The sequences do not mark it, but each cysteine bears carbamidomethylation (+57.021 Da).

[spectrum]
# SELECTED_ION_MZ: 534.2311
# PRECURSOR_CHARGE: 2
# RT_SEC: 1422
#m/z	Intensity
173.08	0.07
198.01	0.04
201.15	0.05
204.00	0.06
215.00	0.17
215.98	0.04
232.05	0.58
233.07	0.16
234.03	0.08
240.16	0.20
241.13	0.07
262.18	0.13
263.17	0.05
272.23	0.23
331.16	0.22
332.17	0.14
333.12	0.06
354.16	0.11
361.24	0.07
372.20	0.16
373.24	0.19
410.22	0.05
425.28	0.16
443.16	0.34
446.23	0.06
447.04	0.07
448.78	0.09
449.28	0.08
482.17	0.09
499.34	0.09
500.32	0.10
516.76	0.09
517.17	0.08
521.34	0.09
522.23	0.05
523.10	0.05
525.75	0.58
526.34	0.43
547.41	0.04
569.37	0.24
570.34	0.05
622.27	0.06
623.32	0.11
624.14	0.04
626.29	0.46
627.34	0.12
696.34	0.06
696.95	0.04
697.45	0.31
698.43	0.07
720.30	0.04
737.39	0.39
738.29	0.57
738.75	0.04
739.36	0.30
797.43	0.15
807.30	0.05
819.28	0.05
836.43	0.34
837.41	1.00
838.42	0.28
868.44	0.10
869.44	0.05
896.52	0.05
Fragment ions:
  232.05 b2+
  262.18 y2+
  331.16 b3+
  361.24 y3+
  446.23 b4+
  521.34 y4+
  622.27 y5+
  720.30 y6-NH3+
  737.39 y6+
  836.43 y7+
Top hit: ACVDTCVSR
Match confidence: confident, 99%
Modified residues: only the fixed ones
Formula: C40H70N14O16S2
Monoisotopic mass: 1066.4536 Da
Precursor mass error: -5.5 ppm
Share of listed intensity explained: 19%
Cleavages seen: 6 of 8
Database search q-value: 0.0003

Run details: The sample originates from Prymnesium parvum. Digestion was done with trypsin. Instrument and fragmentation method: Orbitrap Fusion, CID. Fragment m/z values are accurate only to about 0.5.